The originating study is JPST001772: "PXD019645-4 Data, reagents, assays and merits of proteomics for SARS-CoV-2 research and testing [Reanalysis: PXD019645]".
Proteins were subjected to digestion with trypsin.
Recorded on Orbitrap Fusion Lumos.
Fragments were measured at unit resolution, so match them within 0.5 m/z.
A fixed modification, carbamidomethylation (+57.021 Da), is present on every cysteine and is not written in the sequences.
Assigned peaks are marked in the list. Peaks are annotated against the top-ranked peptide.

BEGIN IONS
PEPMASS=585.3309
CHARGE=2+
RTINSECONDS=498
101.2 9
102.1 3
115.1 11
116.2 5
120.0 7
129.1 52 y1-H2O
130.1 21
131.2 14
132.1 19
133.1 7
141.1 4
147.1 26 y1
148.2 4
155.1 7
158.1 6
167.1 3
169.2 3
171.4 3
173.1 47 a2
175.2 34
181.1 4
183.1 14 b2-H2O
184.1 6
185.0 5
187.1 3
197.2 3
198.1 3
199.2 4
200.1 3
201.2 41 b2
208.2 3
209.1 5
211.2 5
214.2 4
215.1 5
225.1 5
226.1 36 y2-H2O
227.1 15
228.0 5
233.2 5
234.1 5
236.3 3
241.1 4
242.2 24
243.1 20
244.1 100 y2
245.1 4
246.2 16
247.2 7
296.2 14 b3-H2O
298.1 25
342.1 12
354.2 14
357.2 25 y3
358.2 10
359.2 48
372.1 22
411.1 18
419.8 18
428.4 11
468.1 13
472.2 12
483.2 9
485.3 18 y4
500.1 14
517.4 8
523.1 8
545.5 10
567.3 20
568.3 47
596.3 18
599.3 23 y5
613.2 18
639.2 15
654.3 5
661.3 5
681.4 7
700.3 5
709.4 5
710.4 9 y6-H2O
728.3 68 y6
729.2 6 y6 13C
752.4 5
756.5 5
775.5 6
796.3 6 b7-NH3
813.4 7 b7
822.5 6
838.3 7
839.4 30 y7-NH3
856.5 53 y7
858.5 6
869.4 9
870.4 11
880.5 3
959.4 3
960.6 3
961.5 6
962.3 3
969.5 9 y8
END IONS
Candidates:
1. LSLQENQLPK	confident
Mass error: +1.8 ppm
Residues whose order the peaks leave open: L1-S2